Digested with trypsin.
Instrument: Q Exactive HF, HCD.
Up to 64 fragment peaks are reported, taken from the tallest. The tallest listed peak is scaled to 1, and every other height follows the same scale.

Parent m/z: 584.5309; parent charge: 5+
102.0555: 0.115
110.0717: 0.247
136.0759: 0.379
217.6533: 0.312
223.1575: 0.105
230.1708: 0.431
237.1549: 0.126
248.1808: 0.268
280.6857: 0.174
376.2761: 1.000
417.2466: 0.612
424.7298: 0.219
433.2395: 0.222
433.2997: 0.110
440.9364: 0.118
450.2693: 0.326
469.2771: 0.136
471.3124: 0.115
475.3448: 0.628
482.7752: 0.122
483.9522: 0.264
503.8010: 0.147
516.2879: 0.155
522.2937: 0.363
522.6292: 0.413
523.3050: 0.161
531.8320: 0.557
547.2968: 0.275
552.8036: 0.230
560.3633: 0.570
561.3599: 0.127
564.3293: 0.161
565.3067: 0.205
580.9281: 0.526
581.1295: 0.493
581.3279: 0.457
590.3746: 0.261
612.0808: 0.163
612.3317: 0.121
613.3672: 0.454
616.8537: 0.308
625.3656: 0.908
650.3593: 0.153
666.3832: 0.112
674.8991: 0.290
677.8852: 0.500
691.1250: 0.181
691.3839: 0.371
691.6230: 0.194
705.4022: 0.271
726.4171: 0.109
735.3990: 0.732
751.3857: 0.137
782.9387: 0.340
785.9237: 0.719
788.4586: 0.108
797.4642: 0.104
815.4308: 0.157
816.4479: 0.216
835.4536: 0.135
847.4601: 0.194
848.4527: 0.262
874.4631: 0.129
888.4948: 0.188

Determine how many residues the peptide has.
Residues: 19.

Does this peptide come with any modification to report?
Yes. On the peptide: a TMT 6/10/11-plex tag on the N-terminus, a TMT 6/10/11-plex tag on K15, deamidation on N16 and a TMT 6/10/11-plex tag on K19.

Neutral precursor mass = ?
Result 2917.618 Da; calc: (m/z − 1.00728) × 5.

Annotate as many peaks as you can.
ion	m/z
y1 +K[TMT6plex]	376.2761
y2 +V	475.3448
y3 +D	590.3746
y4 +N[Deamidated]	705.4022
y5^2 +K[TMT6plex]	531.8320
y6^2 +Y	613.3672
y7^2 +E	677.8852
y8^2 +D	735.3990
y9^2 +T	785.9237
y10^2 +V	835.4536
b2^2 +[TMT6plex]-RS	237.1549
b9^2	625.3656
b9^3	417.2466
b10^2 +V	674.8991
b10^3	450.2693
b11^3 +T	483.9522
b12^2 +D	782.9387
b12^3	522.2937
b13^2 +E	847.4601
b13^3	565.3067
b17^3	815.4308
b18^3 +V	848.4527
b7-NH3^2	503.8010
b9-NH3^2	616.8537
b10-NH3^2	666.3832
prec-H2O^5	580.9281
prec-NH3^5	581.1295
internal-YK[TMT6plex]N[Deamidated]D	751.3857
imm E	102.0555
imm Y	136.0759
intact tag	230.1708
b12^3+i	522.6292
prec-NH3^5+i	581.3279

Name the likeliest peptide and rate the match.
[TMT6plex]-RSPSRPLPEVTDEYK[TMT6plex]N[Deamidated]DVK[TMT6plex] - confident